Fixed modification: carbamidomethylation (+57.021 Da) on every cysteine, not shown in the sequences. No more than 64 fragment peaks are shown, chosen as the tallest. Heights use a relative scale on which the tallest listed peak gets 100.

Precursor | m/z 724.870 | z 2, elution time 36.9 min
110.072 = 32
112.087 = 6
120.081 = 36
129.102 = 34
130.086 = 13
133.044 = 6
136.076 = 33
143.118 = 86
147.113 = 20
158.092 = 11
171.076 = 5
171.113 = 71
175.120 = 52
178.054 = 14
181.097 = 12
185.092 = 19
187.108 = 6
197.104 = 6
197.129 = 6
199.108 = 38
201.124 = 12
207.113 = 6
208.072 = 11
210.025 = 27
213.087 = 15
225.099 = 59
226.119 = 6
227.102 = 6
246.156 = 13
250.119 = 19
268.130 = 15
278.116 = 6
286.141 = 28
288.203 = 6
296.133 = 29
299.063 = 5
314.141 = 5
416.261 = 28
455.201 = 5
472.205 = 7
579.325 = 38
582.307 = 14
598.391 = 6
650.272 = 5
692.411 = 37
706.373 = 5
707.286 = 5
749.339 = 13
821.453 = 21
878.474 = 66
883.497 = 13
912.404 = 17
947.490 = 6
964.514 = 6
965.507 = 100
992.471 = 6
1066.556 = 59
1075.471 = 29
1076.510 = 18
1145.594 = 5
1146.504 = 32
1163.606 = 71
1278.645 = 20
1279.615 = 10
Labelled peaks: 175.120: y1, 246.156: y2, 416.261: y4, 579.325: y5, 692.411: y6, 821.453: y7, 878.474: y8, 965.507: y9, 1066.556: y10, 1163.606: y11, 582.307: y11++, 1278.645: y12, 171.113: b2, 286.141: b3, 158.092: y1-NH3, 947.490: y9-H2O, 1145.594: y11-H2O, 268.130: b3-H2O, 143.118: a2, 181.097: int PT-H2O, 185.092: int DP-CO, 199.108: int PT, 213.087: int DP, 472.205: int PTSGQ[+0.9840], 112.087: Imm-R-NH3, 136.076: Imm-Y
Best candidate: AVDPTSGQ[+0.9840]LYGLAR
Estimated probability: 0.99
Modified residues: deamidation on Q8
Share of listed intensity explained: 62%
Observed mass: 1447.725 Da
Order not shown by the fragments: A1-V2, G11-L12

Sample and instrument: The analysed material came from Homo sapiens. Sample details: material: ejaculated spermatozoa. Protease used: trypsin. Fragmentation used: HCD.